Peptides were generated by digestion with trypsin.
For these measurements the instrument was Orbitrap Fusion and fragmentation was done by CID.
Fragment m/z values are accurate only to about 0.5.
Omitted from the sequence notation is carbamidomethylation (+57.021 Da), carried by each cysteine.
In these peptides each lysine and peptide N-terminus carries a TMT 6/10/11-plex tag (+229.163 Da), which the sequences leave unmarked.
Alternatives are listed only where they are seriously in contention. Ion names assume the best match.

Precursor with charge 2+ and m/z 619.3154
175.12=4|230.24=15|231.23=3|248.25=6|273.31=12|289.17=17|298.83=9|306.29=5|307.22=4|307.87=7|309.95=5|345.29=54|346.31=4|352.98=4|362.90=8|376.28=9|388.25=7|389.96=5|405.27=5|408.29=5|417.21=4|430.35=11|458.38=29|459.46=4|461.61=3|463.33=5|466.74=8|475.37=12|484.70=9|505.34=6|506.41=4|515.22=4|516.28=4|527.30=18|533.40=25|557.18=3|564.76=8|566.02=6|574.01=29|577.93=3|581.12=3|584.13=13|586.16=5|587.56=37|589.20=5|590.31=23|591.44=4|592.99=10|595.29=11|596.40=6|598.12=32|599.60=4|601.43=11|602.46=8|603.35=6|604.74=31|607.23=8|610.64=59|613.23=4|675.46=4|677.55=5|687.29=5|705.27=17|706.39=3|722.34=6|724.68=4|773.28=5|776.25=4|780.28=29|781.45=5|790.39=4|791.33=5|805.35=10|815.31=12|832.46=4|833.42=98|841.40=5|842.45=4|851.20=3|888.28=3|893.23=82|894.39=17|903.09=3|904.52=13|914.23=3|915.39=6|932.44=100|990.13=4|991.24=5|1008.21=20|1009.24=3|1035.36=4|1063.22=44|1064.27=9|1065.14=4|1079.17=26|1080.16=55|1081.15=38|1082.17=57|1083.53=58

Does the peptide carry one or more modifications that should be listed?
No modification to report.

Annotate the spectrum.
y1+ 175.12; y2+ 306.29; y3+ 405.27; y4+ 533.40; y6+ 780.28; y7+ 893.23; b1+ 345.29; b2+ 458.38; b4+ 705.27; b5+ 833.42; b6+ 932.44; y2-NH3+ 289.17; y3-NH3+ 388.25; y4-NH3+ 516.28; b4-H2O+ 687.29; b5-H2O+ 815.31; b6-NH3+ 915.39; a2+ 430.35; a3+ 590.31; a5+ 805.35; precursor-H2O++ 610.64; b2+ 13C 459.46; b4+ 13C 706.39; y6+ 13C 781.45; y7+ 13C 894.39

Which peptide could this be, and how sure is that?
DLCSQVMR
Confidence: 0.99

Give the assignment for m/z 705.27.
At m/z 705.27 the ion is b4+, which denotes the first 4 residues (DLCS), charge 1+.

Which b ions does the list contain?
b1, b2, b4, b5 and b6.